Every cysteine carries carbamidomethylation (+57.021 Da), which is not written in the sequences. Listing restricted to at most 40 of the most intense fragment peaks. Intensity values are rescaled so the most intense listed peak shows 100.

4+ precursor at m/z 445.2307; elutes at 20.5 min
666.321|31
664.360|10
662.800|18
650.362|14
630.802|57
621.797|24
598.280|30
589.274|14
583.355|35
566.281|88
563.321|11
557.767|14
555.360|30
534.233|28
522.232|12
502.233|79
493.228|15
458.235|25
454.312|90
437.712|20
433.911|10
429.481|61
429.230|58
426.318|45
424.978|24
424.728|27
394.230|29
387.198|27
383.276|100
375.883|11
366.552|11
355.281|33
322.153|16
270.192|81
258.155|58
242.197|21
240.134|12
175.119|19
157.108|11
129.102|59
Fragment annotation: y1 +R (175.119); y2 +M[+15.9949] (322.153); y4 +AE (522.232); y8(2+) (534.233); y9(2+) +K (598.280); y10(2+) +E (662.800); b2 +RL (270.192); b3 +L (383.276); b4 +A (454.312); b5 +E (583.355); b9(2+) (563.321); b9(3+) (375.883); b11(2+) +MA (664.360); y1-H2O (157.108); y2-CH4SO (258.155); y3-CH4SO (387.198); y4-CH4SO (458.235); y8-CH4SO(2+) (502.233); y9-CH4SO(2+) (566.281); y9-H2O(2+) (589.274); y10-CH4SO(2+) (630.802); a2 (242.197); a3 (355.281); a4 (426.318); a5 (555.360); prec-CH4SO(4+) (429.230); prec-CH4SO(4+) M+1 (429.481)
ID: RLLAEKEREMAEM[+15.9949]R
Confidence: firm
Chemical formula: C72H128N24O24S2 | Precursor mass error: -2.1 ppm | Matched intensity: 79% | Cleavages seen: 10 of 13 | Measured neutral mass: 1776.894 Da

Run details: Sample: Homo sapiens. Recorded for this sample: clinical group: histologically normal; time: fetal; material: testis; extract: basic reversed-phase peptide fractionation; method: basic reversed-phase fractionation, LTQ Orbitrap Elite; fraction: 26. Protease used: trypsin. Peptides were fragmented with HCD.